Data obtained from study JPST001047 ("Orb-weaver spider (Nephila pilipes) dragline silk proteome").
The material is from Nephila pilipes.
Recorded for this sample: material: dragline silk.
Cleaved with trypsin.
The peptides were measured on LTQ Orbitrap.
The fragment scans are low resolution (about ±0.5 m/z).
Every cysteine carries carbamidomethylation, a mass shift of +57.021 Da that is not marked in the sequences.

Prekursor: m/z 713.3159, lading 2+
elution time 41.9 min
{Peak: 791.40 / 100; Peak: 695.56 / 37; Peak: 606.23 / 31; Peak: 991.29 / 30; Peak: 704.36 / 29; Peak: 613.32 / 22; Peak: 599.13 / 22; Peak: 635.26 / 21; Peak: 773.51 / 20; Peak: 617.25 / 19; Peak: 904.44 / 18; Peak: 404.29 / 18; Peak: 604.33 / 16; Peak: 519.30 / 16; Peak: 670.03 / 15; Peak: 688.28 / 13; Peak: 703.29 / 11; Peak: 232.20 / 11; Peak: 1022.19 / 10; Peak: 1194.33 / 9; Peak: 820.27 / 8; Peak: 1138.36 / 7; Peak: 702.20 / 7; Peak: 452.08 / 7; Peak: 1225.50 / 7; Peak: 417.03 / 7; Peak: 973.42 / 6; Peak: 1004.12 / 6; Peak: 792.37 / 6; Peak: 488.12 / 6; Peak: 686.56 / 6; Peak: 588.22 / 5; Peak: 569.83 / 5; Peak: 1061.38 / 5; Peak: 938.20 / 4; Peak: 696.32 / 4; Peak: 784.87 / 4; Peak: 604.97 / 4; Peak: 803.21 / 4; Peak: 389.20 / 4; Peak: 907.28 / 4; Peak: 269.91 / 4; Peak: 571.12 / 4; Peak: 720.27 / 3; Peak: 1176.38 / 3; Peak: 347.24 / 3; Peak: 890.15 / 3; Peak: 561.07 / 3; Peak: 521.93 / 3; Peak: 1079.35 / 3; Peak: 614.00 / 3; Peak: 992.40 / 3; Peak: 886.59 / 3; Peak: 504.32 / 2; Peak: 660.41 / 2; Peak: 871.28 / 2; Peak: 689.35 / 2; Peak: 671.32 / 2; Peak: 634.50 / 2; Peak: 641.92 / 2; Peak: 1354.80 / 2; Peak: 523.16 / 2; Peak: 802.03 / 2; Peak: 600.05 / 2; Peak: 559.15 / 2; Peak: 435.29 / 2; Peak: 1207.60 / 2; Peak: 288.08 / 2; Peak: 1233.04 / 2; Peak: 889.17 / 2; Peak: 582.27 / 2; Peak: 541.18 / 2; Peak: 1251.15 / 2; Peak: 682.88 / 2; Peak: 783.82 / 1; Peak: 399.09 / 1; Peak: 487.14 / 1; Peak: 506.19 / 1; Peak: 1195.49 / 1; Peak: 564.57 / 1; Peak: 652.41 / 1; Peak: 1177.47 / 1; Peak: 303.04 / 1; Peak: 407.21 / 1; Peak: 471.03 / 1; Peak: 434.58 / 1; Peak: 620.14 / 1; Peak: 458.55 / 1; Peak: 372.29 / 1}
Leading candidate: AESFSIANSDGN(deam)GR (firm)
Elemental formula: C57H88N18O25 | Explained intensity: 68% | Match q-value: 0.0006 | Protein match: Uncharacterized protein (NPIL_72661, A0A8X6MMH5) | Location: 830-843 | Taxon: Nephila pilipes | Observed mass: 1424.617 Da | Order taken from the database: A1-E2, G13-R14
Assignments: y2 232.20 | y3 347.24 | y4 404.29 | b4-H2O 417.03 | b4 435.29 | b5-H2O 504.32 | y5 519.30 | y11^2 569.83 | y6-H2O 588.22 | y12-H2O^2 604.33 | y6 606.23 | y12^2 613.32 | b6-H2O 617.25 | b6 635.26 | b7-H2O 688.28 | b7-H2O iso1 689.35 | y7-H2O 702.20 | y7-NH3 703.29 | precursor-H2O^2 704.36 | y7 720.27 | y8 791.40 | b8-NH3 803.21 | b8 820.27 | y9 904.44 | b9 907.28 | y10-H2O 973.42 | y10 991.29 | y10 iso1 992.40 | b10 1022.19 | b11-H2O 1061.38 | b11 1079.35 | y11 1138.36 | b12-H2O 1176.38 | b12 1194.33 | b12 iso1 1195.49 | y12 1225.50